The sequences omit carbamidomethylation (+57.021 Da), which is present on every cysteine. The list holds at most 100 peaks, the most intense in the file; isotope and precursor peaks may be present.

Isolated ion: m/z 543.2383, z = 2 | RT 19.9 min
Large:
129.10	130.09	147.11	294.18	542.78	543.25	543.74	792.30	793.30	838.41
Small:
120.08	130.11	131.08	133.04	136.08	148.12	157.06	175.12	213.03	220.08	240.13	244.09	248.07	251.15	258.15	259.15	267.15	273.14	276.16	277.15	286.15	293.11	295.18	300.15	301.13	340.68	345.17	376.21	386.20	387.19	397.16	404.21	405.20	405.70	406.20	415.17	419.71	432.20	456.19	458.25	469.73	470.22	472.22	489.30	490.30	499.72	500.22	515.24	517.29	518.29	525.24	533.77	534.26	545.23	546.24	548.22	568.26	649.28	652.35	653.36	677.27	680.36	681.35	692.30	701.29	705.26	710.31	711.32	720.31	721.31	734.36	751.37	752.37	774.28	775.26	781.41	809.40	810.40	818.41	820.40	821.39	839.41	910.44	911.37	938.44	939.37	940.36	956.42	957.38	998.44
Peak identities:
imm F 120.08
y1-H2O 129.10
y1-NH3 130.09
y1-H2O M+1 130.11
imm C(cam) 133.04
y1 147.11
y1 M+1 148.12
a2 220.08
b2 248.07
y2-NH3 277.15
int. RE 286.15
y2 294.18
y2 M+1 295.18
y7^2+ 419.71
y8^2+ 499.72
y8^2+ M+1 500.22
b5 548.22
a6 649.28
b6 677.27
y6-NH3 734.36
y6 751.37
y6 M+1 752.37
b7-H2O 774.28
b7-NH3 775.26
b7 792.30
b7 M+1 793.30
y7-H2O 820.40
y7-NH3 821.39
y7 838.41
y7 M+1 839.41
a8 911.37
b8 939.37
y8 998.44
Candidate: SCSGREDFK - almost certain
Theoretical neutral mass: 1084.4608 Da; Mass error: +1.2 ppm; Explained intensity: 52%; Backbone bonds with an ion: 7 of 8; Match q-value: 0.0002; Order not shown by the fragments: G4-R5

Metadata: The sample originates from Bombyx mori. Recorded for this sample: material: whole animal; time: pupa, day 3 post-pupation; stage: pupa. Protein cleavage by trypsin. Peptides were fragmented with HCD and the spectra were recorded on Orbitrap Exploris 480.